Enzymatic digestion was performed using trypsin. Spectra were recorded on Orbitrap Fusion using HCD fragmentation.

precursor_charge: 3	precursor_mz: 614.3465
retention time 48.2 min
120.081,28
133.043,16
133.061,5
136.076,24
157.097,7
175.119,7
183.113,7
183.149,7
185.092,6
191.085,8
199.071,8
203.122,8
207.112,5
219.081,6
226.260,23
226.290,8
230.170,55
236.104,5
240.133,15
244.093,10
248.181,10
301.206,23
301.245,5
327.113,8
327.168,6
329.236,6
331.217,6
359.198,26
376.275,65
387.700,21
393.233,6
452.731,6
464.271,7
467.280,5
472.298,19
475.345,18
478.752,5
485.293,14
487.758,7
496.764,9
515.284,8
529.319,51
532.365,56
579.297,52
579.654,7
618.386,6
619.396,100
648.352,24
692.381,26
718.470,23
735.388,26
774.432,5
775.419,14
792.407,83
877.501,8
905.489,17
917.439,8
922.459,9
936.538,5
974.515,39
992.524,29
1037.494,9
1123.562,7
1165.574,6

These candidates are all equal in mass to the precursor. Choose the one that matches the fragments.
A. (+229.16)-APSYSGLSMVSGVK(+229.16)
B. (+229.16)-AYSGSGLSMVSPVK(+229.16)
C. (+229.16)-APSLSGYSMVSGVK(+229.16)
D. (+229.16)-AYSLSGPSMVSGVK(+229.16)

Answer: A, (+229.16)-APSYSGLSMVSGVK(+229.16). Compare the matched b and y ions: 14 for A, 4 for B, 11 for C and 11 for D.

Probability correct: 0.99
Interpreted peaks: 376.28 = y(1) +K(+229.16), 475.35 = y(2) +V, 532.37 = y(3) +G, 619.40 = y(4) +S, 718.47 = y(5) +V, 936.54 = y(7) +SM, 301.21 = b(1) +(+229.16)-A, 485.29 = b(3) +PS, 648.35 = b(4) +Y, 735.39 = b(5) +S, 792.41 = b(6) +G, 905.49 = b(7) +L, 992.52 = b(8) +S, 1123.56 = b(9) +M, 467.28 = b(3)-18, 974.52 = b(8)-18, 877.50 = a(7), 157.10 = int(GV), 185.09 = int(PS), 191.09 = int(SM-28), 219.08 = int(SM), 136.08 = imm. Y, 230.17 = tag ion